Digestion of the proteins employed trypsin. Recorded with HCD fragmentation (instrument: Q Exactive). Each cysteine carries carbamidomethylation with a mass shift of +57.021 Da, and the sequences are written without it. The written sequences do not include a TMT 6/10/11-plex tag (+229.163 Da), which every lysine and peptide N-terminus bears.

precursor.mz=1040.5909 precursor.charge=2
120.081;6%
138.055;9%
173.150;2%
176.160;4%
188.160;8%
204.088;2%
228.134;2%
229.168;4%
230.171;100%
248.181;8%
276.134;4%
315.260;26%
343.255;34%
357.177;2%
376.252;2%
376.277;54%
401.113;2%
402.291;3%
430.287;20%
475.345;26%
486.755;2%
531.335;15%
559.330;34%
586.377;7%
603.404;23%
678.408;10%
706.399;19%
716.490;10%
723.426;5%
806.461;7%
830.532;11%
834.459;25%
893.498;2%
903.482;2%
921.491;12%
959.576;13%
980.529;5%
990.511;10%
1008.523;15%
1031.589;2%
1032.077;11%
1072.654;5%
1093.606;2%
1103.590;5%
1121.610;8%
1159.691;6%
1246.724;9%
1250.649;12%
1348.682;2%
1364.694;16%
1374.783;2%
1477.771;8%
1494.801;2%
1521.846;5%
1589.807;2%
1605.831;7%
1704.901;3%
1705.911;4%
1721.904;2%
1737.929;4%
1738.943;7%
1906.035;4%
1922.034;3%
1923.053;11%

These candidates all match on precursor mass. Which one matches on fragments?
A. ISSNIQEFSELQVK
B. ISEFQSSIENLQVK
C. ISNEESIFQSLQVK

B, namely ISEFQSSIENLQVK.

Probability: 0.99
Fragment ions: immonium F (120.081) | int. NL (228.134) | tag ion (230.171) | int. FQ (276.134) | a1 (315.260) | b1 (343.255) | int. IEN (357.177) | y1 (376.277) | a2 (402.291) | b2 (430.287) | y2 (475.345) | a3 (531.335) | b3 (559.330) | y3-17 (586.377) | y3 (603.404) | a4 (678.408) | b4 (706.399) | y4 (716.490) | a5 (806.461) | y5 (830.532) | b5 (834.459) | a6 (893.498) | b6-18 (903.482) | b6 (921.491) | y6 (959.576) | a7 (980.529) | b7-18 (990.511) | b7 (1008.523) | parent-18^2 (1031.589) | parent-17^2 (1032.077) | y7 (1072.654) | a8 (1093.606) | b8-18 (1103.590) | b8 (1121.610) | y8 (1159.691) | y9 (1246.724) | b9 (1250.649) | b10 (1364.694) | y10 (1374.783) | b11 (1477.771) | y11 (1521.846) | b12 (1605.831) | b13 (1704.901) | b13+i (1705.911) | y13 (1737.929) | y13+i (1738.943)